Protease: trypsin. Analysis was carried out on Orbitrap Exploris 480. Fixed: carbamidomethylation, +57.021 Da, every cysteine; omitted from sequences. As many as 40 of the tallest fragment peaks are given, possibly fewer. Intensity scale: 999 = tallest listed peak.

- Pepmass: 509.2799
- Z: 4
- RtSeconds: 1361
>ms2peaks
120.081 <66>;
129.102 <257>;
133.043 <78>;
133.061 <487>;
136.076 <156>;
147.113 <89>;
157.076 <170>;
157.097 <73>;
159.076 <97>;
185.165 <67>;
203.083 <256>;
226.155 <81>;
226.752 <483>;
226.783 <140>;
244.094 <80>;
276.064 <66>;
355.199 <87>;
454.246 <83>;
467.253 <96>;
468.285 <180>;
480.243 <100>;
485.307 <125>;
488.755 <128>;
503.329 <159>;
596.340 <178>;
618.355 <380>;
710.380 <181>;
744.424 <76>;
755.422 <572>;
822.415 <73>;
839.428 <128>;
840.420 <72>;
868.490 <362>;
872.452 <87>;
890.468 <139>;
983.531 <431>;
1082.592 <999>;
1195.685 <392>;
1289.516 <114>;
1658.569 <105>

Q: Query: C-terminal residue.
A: K, lysine.

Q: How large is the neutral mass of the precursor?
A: Evaluating 4 × (m/z − 1.00728) gives 2033.090 Da.

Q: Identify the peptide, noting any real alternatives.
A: KPEIQNEIVDLHN(+0.98)SLRK (prob. 0.99)

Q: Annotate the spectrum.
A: y(1)-18 129.102, y(1) 147.113, b(2) 226.155, NE internal 244.094, b(3) 355.199, b(4) 468.285, y(4) 503.329, b(5) 596.340, y(5) 618.355, b(6) 710.380, y(6) 755.422, b(7)-17 822.415, b(7) 839.428, y(7) 868.490, y(8) 983.531, y(9) 1082.592, y(10) 1195.685

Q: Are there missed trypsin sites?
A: 1 found, after R16.

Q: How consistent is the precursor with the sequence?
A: Referenced to the computed m/z of 509.2799, the error is 0.0 ppm.

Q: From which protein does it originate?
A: BATXCRISP1 (A0A1L8D673, Bothrops atrox), residues 30 to 46.

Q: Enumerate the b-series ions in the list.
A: b2, b3, b4, b5, b6 and b7.